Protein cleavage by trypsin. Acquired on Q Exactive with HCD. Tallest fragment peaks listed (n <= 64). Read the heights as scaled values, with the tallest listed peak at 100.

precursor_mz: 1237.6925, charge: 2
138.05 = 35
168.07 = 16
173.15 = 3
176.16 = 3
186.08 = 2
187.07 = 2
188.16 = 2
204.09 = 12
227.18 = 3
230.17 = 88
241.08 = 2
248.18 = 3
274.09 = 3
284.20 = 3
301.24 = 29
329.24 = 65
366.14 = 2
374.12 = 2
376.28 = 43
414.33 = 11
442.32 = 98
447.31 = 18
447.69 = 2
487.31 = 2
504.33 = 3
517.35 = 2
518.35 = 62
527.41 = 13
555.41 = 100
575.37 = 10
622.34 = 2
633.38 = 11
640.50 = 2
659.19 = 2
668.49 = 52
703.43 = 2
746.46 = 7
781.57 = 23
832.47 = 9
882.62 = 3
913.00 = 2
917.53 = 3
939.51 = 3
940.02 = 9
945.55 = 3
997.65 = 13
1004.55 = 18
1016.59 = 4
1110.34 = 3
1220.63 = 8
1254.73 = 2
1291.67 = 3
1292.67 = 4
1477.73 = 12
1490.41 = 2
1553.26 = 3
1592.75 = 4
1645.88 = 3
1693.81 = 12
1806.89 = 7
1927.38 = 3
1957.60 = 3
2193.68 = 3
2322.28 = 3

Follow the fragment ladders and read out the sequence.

The precursor at m/z 1237.6925 with charge 2+ has a neutral mass of 2473.370 Da.

Take water plus a proton (19.018) as the start and read the y series from the C-terminus:
y1 376.28: +357.26 = K(+229.16)
y2 447.31: +71.03 = A
y3 518.35: +71.04 = A
y4 633.38: +115.03 = D
y5 746.46: +113.08 = L/I
y7 917.53: +171.07 = possibly G + N
y8 1004.55: +87.02 = S
y10 1220.63: +216.08 = possibly D + T, or E + S
y11 1291.67: +71.04 = A
y(n) 1477.73: +186.06 = possibly W, or A + D, or E + G
y(n) 1592.75: +115.02 = D
y(n) 1693.81: +101.06 = T
y(n) 1806.89: +113.08 = L/I
Last y -> MH+ (whole peptide): 667.49 = a stretch of undetermined residues

In the b series, reading runs from the N-terminus and begins at a proton (1.007):
b1 329.24: +328.23 = V with the terminal +229.16
b2 442.32: +113.08 = L/I
b3 555.41: +113.09 = L/I
b4 668.49: +113.08 = L/I
b5 781.57: +113.08 = L/I
b6 882.62: +101.05 = T
b7 997.65: +115.03 = D

Reading, N- to C-terminus: [TMT6plex]-VLLLLTD[186.06 Da]A[216.08 Da]S[171.07 Da]LDAAK[TMT6plex] (unresolved stretches are given as masses). L = Leu or Ile.

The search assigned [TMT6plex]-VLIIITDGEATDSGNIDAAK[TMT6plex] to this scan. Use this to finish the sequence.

186.06 Da is GE, whose residues add up to 186.064.
216.08 Da is TD, whose residues add up to 216.075.
171.07 Da is GN, whose residues add up to 171.064.
Calculated mass 2473.368 Da; observed 2473.370 Da.

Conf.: confident
Peaks accounted for: y1 at 376.28; y2 at 447.31; y3 at 518.35; y4 at 633.38; y5 at 746.46; y7 at 917.53; y8 at 1004.55; y10 at 1220.63; y11 at 1291.67; y13 at 1477.73; y14 at 1592.75; y15 at 1693.81; y16 at 1806.89; b1 at 329.24; b2 at 442.32; b3 at 555.41; b4 at 668.49; b5 at 781.57; b6 at 882.62; b7 at 997.65; a1 at 301.24; a2 at 414.33; a3 at 527.41; a4 at 640.50; internal-GE at 187.07; internal-LI at 227.18; cleaved tag at 230.17; y11 iso1 at 1292.67